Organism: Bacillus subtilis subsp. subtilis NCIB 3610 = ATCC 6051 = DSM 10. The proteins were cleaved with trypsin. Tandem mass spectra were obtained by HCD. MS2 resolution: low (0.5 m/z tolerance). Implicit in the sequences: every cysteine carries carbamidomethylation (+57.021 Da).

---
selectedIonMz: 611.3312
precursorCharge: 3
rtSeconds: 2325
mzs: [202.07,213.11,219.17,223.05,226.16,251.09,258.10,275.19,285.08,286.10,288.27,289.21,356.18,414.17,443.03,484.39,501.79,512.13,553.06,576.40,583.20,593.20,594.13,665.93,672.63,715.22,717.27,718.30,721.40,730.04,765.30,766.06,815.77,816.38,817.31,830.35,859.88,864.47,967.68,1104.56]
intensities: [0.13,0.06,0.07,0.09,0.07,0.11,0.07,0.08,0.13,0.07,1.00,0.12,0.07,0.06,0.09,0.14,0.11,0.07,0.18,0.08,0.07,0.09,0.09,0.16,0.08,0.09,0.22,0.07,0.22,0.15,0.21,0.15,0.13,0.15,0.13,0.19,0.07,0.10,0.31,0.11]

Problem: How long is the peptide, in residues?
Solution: A total of 16 residues.

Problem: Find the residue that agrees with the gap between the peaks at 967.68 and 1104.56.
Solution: They sit 136.88 apart, and that matches histidine (H) (residue mass 137.06).

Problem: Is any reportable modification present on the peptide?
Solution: No modifications to list.

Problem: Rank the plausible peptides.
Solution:
#1 NSTAQLLHHITNVDIR (confidence 99%)

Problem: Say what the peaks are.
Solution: 288.27 y2; 967.68 y8; 717.27 y6; 765.30 y13(2+); 830.35 y7; 553.06 y9(2+); 665.93 b12(2+) or y11(2+); 816.38 y14(2+); 730.04 y12(2+); 484.39 y8(2+); 285.08 b3-H2O; 202.07 b2; 501.79 b9(2+); 1104.56 y9; 715.22 b13(2+); 275.19 a3; 356.18 b4-H2O; 859.88 y15(2+); 718.30 y6 13C

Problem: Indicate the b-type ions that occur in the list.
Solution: b2, b9 and b13.

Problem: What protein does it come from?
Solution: Uncharacterized protein YkkA (ykkA, P49854), residues 50 to 65.

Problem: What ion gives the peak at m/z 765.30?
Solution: m/z 765.30 is labelled y13(2+), which refers to the last 13 residues (AQLLHHITNVDIR), charge 2+.

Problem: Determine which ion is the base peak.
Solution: m/z 288.27: y2, the last 2 residues (IR), charge 1+.